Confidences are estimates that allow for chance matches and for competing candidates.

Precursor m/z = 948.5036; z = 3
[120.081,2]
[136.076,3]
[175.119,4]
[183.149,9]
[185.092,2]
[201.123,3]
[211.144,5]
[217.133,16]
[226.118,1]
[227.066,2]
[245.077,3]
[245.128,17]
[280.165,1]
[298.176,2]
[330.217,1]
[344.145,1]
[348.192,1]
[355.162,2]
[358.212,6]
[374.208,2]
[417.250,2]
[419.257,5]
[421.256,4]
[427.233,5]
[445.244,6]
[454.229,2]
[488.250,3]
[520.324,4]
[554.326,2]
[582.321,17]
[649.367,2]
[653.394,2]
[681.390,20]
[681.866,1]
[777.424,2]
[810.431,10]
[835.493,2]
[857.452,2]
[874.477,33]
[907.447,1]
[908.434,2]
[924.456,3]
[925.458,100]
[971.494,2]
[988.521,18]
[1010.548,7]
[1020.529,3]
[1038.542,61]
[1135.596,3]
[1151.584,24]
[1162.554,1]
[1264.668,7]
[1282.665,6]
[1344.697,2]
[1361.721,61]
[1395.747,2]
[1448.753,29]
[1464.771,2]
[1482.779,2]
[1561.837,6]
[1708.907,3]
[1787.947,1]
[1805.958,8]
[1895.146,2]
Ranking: {"(+304.21)-NYVEDIPFLSPIYNPQEVFVR": "99%"}
Chemical formula: C128[13C]7H200N28[15N]2O37 | Precursor mass error: +0.8 ppm | Backbone bonds with an ion: 19 of 20 | Protein: Lysophosphatidic acid phosphatase type 6 (Acp6, F6Q1U6) | Protein positions: 130-150 | Species: Rattus norvegicus | Observed mass: 2842.489 Da
Peaks accounted for:
[120.081,2] = immonium F
[136.076,3] = immonium Y
[175.119,4] = y1
[183.149,9] = int(IP-28)
[185.092,2] = int(SP)
[201.123,3] = int(LS)
[211.144,5] = int(IP)
[217.133,16] = int(PF-28)
[226.118,1] = int(PQ)
[227.066,2] = int(ED-18)
[245.077,3] = int(ED)
[245.128,17] = int(PF)
[280.165,1] = int(LSP-18)
[298.176,2] = int(LSP)
[330.217,1] = ?
[344.145,1] = int(VED)
[348.192,1] = int(FLS)
[355.162,2] = int(PQE)
[358.212,6] = int(IPF)
[374.208,2] = int(PIY)
[417.250,2] = ?
[419.257,5] = b1
[421.256,4] = y3
[427.233,5] = ?
[445.244,6] = int(PFLS)
[454.229,2] = int(PQEV)
[488.250,3] = int(PIYN)
[520.324,4] = y4
[554.326,2] = a2
[582.321,17] = b2
[649.367,2] = y5
[653.394,2] = a3
[681.390,20] = b3
[681.866,1] = ?
[777.424,2] = y6
[810.431,10] = b4
[835.493,2] = ?
[857.452,2] = y7-17
[874.477,33] = y7
[907.447,1] = b5-18
[908.434,2] = b5-17
[924.456,3] = ?
[925.458,100] = b5
[971.494,2] = y8-17
[988.521,18] = y8
[1010.548,7] = a6
[1020.529,3] = b6-18
[1038.542,61] = b6
[1135.596,3] = b7
[1151.584,24] = y9
[1162.554,1] = ?
[1264.668,7] = y10
[1282.665,6] = b8
[1344.697,2] = y11-17
[1361.721,61] = y11
[1395.747,2] = b9
[1448.753,29] = y12
[1464.771,2] = b10-18
[1482.779,2] = b10
[1561.837,6] = y13
[1708.907,3] = y14
[1787.947,1] = y15-18
[1805.958,8] = y15
[1895.146,2] = ?

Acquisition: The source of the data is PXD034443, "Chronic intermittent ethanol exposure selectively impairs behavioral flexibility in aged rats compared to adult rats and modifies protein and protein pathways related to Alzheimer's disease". Sample origin: Rattus norvegicus. Sample details: material: hippocampus; time: aged (70 weeks old at start); tmt mix: ethanol gavage and water gavage rats; fraction: 6. Digestion of the proteins employed trypsin. Tandem mass spectra were obtained on Q Exactive HF.